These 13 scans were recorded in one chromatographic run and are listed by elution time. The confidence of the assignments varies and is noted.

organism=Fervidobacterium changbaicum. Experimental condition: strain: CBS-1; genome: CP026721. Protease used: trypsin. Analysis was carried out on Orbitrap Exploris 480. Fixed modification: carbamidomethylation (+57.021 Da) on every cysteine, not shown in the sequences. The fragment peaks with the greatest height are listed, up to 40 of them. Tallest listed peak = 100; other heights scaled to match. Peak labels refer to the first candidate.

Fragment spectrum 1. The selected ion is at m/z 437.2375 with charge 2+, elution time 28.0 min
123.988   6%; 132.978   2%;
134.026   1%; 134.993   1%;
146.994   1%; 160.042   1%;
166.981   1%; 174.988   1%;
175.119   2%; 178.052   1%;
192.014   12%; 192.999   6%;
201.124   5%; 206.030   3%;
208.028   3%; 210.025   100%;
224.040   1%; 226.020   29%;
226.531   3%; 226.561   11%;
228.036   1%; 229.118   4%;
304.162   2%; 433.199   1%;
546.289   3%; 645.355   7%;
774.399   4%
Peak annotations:
- 175.119: y1
- 201.124: a2
- 229.118: b2
- 304.162: y2
- 433.199: y3
- 546.289: y4
- 645.355: y5
- 774.399: y6
Proposed sequence: VEVLEER (very likely, 90%)
Intensity explained: 13% | Taxon: Fervidobacterium changbaicum

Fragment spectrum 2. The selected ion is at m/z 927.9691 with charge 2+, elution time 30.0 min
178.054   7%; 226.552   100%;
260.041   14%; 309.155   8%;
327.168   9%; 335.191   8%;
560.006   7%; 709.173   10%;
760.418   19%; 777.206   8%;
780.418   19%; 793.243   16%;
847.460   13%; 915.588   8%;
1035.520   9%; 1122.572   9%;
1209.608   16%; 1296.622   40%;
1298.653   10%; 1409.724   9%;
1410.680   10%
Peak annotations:
- 327.168: b4-H2O
- 335.191: y3
- 760.418: y7
- 847.460: y8
- 1035.520: y10
- 1122.572: y11
- 1209.608: y12
- 1296.622: y13
- 1409.724: y14
Proposed sequence: VGSTTLSSSSTSPTQVSTK (very likely, 90%)
Intensity explained: 38% | Taxon: Fervidobacterium changbaicum

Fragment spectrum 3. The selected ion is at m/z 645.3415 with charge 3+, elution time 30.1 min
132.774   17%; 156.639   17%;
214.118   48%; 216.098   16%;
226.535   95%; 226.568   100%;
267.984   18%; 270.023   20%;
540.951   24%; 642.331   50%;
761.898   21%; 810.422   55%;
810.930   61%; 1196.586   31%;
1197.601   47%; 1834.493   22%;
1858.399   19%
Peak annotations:
- 214.118: b2
- 642.331: y6
- 761.898: y14++
- 810.422: y15++
- 810.930: y15++ 13C
- 1196.586: y11
Proposed sequence: VNTPPTKPELTNPANNAR (very likely, 90%)
Intensity explained: 40% | Taxon: Fervidobacterium changbaicum

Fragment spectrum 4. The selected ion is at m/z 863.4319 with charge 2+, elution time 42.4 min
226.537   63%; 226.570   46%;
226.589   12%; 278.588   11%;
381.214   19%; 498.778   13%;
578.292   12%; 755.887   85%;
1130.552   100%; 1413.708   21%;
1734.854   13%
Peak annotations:
- 381.214: int(PPSV)
- 578.292: b6-H2O
- 755.887: y15++
- 1130.552: y11
- 1413.708: y14
Proposed sequence: NTPPSVPTSPYPANGAR (toss-up, 60%); else another sequence or form (toss-up, 40%)

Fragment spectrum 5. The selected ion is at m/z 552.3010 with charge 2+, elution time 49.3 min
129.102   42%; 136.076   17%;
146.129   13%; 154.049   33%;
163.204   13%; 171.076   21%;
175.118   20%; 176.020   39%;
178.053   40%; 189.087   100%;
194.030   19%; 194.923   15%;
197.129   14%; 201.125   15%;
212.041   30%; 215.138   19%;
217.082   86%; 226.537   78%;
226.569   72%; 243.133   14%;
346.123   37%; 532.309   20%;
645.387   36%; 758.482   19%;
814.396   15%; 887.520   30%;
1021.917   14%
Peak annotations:
- 129.102: y1-H2O
- 189.087: a2
- 217.082: b2
- 346.123: b3
- 532.309: y5
- 645.387: y6
- 758.482: y7
- 887.520: y8
Proposed sequence: SEELLNSALK (very likely, 90%)
Intensity explained: 42% | Taxon: Fervidobacterium changbaicum

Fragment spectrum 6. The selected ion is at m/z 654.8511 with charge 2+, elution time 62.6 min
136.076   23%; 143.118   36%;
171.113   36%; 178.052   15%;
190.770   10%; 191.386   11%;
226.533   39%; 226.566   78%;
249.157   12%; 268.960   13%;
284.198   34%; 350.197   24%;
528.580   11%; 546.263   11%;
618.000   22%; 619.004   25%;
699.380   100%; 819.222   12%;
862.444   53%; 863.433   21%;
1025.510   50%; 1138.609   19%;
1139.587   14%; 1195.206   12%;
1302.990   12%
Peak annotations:
- 136.076: imm. Y
- 143.118: a2
- 171.113: b2
- 284.198: b3
- 350.197: y6++
- 699.380: y6
- 862.444: y7
- 1025.510: y8
Proposed sequence: AVLYYPQELGR (very likely, 90%)
Intensity explained: 51% | Taxon: Fervidobacterium changbaicum

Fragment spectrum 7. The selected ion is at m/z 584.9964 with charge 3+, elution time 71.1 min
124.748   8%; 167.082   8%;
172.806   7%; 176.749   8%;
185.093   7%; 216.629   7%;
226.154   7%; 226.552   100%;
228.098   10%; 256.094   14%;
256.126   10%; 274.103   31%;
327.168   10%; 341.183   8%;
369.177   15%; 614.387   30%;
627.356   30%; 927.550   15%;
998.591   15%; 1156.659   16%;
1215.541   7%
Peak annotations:
- 167.082: int(PS-H2O)
- 185.093: int(PS)
- 226.154: int(PK)
- 256.094: b3-H2O
- 274.103: b3
- 327.168: int(PSAA)
- 369.177: b4-H2O
- 614.387: y5
- 627.356: y12++
- 927.550: y8
- 998.591: y9
- 1156.659: y11
Proposed sequence: DGTLIPSAAAEIPKIEK (very likely, 90%)
Intensity explained: 55% | Taxon: Fervidobacterium changbaicum

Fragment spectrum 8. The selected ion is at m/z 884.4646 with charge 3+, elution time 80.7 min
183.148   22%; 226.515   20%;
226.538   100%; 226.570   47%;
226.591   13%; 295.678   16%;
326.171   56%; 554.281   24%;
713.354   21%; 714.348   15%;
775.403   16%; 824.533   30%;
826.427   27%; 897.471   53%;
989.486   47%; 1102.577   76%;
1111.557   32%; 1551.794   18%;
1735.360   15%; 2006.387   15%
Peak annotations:
- 326.171: int(PID)
- 554.281: int(PIDID)
- 713.354: y6
- 775.403: y14++
- 826.427: y7
- 897.471: y8
- 989.486: b10
- 1102.577: b11
- 1111.557: y10
Proposed sequence: KASAAQTTTEIPIDIDVALYTNSTK (very likely, 90%)
Intensity explained: 53% | Taxon: Fervidobacterium changbaicum

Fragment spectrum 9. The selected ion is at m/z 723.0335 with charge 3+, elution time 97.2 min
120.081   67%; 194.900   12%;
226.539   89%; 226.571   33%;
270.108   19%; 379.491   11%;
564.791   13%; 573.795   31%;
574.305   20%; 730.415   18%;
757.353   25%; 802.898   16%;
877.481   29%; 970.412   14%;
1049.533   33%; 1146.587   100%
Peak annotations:
- 120.081: imm. F
- 270.108: int(PGD)
- 564.791: y10-H2O++
- 573.795: y10++
- 730.415: y6
- 757.353: b7-H2O
- 877.481: y7
- 1049.533: y9
- 1146.587: y10
Proposed sequence: QLGM(ox)DITFVPGDFNTLINR (toss-up, 60%); else another sequence or form (toss-up, 40%)

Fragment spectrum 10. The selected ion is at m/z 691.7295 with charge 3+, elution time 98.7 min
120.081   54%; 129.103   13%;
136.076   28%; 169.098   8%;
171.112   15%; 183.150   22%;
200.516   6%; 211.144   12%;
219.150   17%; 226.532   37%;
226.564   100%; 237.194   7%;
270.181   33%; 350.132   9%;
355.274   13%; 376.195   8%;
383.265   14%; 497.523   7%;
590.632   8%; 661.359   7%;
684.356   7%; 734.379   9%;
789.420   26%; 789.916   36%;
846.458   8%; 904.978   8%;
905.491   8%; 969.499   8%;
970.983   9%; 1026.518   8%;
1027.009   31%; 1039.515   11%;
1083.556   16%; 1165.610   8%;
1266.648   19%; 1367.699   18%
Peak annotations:
- 120.081: imm. F
- 129.103: y1-H2O
- 171.112: b2
- 270.181: b3
- 383.265: b4
- 684.356: y13++
- 734.379: y6
- 789.420: y15++
- 789.916: y15++ 13C
- 1039.515: y9
- 1266.648: y12
- 1367.699: y13
Proposed sequence: IGVLLPLTGGISAFGDWTKK (very likely, 90%)
Intensity explained: 39% | Taxon: Fervidobacterium changbaicum

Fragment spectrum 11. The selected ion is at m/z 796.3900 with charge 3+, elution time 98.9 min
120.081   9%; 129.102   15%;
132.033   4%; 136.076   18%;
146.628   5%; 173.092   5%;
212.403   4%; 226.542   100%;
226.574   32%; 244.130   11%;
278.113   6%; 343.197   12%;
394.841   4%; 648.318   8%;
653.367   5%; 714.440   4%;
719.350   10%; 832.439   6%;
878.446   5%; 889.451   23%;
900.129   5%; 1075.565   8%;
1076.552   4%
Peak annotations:
- 120.081: imm. F
- 136.076: imm. Y
- 173.092: b2
- 244.130: b3
- 343.197: b4
- 648.318: y4
- 719.350: y5
- 832.439: y6
- 889.451: y7
- 1075.565: y9
Proposed sequence: TAAVIYDVSNDYSVGLAYYFR (very likely, 90%)
Intensity explained: 36% | Taxon: Fervidobacterium changbaicum

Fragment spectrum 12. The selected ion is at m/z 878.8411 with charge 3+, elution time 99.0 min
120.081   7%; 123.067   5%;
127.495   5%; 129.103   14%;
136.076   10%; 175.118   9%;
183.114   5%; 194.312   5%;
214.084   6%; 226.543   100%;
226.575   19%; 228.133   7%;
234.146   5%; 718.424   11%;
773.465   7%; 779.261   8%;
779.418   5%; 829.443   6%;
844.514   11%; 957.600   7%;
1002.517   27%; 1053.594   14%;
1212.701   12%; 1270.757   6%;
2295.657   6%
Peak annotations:
- 129.103: y1-H2O
- 234.146: y2
- 773.465: y7
- 844.514: y8
- 957.600: y9
- 1053.594: b10
- 1212.701: y12
Proposed sequence: LKANLEVDVAIAGAGPSALALAIELSK (toss-up, 60%); else another sequence or form (toss-up, 40%)

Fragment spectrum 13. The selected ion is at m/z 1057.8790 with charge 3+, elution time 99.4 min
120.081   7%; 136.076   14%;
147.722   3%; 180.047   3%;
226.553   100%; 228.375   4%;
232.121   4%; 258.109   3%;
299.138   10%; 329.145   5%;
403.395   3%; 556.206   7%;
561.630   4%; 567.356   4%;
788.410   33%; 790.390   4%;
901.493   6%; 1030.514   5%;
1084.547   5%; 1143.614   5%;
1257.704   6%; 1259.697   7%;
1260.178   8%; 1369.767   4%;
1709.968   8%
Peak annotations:
- 120.081: imm. F
- 136.076: imm. Y
- 299.138: a2
- 329.145: int(NDV)
- 556.206: b4
- 788.410: y7
- 901.493: y8
- 1143.614: y10
- 1709.968: y15
Proposed sequence: YYNDVWEFVVFPDKIIIELPMVTNAR (toss-up, 60%); else another sequence or form (toss-up, 40%)